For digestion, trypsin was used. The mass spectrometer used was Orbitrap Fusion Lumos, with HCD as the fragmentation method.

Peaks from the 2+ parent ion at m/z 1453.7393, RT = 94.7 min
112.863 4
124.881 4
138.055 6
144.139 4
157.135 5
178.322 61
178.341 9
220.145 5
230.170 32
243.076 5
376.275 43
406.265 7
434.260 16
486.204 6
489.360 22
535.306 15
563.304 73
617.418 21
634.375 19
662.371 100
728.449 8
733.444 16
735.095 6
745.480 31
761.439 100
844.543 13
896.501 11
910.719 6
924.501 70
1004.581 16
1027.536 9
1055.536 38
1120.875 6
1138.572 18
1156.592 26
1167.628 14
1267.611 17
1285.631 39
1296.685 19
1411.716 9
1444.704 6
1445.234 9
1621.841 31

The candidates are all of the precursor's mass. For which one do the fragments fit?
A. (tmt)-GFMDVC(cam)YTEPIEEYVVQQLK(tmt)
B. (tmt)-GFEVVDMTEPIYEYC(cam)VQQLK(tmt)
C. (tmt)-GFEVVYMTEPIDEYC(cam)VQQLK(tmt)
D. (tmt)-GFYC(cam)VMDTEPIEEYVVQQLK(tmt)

C, i.e. (tmt)-GFEVVYMTEPIDEYC(cam)VQQLK(tmt). b and y ions that find a matching peak: 6 for A, 12 for B, 18 for C and 6 for D.

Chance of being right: 99%
Peak labels:
mz,ion
376.275,y1+
489.360,y2+
617.418,y3+
745.480,y4+
844.543,y5+
1004.581,y6+
1167.628,y7+
1296.685,y8+
1411.716,y9+
1621.841,y11+
434.260,b2+
563.304,b3+
662.371,b4+
761.439,b5+
924.501,b6+
1055.536,b7+
1156.592,b8+
1285.631,b9+
728.449,y4-NH3+
1138.572,b8-H2O+
1267.611,b9-H2O+
406.265,a2+
535.306,a3+
634.375,a4+
733.444,a5+
1445.234,precursor-NH3++
230.170,tag ion